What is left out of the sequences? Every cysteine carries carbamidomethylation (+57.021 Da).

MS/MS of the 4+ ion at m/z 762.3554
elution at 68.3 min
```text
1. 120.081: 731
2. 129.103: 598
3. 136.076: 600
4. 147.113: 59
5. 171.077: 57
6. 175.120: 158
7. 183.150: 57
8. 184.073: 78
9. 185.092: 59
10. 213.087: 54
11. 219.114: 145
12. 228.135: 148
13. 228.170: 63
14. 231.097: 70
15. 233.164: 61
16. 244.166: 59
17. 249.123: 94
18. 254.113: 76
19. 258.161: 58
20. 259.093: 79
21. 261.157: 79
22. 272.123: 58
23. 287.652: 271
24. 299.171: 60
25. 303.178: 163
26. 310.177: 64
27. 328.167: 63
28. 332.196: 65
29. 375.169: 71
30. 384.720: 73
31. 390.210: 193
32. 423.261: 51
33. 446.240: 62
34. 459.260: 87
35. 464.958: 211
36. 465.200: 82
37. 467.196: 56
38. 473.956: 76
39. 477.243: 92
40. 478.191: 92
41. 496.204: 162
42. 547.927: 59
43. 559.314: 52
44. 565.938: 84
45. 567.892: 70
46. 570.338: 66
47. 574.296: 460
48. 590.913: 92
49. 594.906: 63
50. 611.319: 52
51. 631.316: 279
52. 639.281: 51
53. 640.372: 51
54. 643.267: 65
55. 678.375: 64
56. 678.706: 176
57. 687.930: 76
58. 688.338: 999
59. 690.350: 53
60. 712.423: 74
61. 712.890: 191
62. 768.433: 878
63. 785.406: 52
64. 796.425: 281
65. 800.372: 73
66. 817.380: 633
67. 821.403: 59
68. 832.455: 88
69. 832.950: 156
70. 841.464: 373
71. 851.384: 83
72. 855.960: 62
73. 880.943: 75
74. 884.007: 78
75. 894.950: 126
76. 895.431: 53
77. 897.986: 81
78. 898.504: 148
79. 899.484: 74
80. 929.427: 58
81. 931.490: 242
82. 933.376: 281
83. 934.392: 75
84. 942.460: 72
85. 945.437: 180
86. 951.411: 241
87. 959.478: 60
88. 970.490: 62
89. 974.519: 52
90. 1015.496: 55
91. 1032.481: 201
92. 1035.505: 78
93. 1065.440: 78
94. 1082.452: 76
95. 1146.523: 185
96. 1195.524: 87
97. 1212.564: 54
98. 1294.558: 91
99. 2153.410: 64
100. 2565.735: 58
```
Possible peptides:
- EEATTFSNAMLFALNIM[+15.9949]NSQEGGPSSQR - very likely
- EEATTFSNAM[+15.9949]LFALNIMNSQEGGPSSQR - long shot
Localization is not certain.
Mods: oxidation on M17
Monoisotopic mass: 3045.3808 Da
Share of listed intensity explained: 39%
Protein match: Ena/VASP-like protein (EVL, Q9UI08)
Position in protein: 96-123
Ions assigned under the best match:
m/z 120.08: F immonium
m/z 175.12: y1
m/z 231.10: a2
m/z 254.11: int. PSS-H2O
m/z 259.09: b2
m/z 272.12: int. PSS
m/z 287.65: y5++
m/z 299.17: int. ALN
m/z 303.18: y2
m/z 332.20: int. LFA
m/z 375.17: int. NIM[+15.9949]
m/z 390.21: y3
m/z 446.24: int. FALN
m/z 477.24: y4
m/z 574.30: y5
m/z 631.32: y6
m/z 688.34: y7
m/z 817.38: y8
m/z 934.39: b9-NH3
m/z 945.44: y9
m/z 951.41: b9
m/z 1032.48: y10
m/z 1082.45: b10
m/z 1146.52: y11
m/z 1195.52: b11

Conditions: Sample: Homo sapiens. Enzyme: trypsin. How were the ions fragmented? By HCD.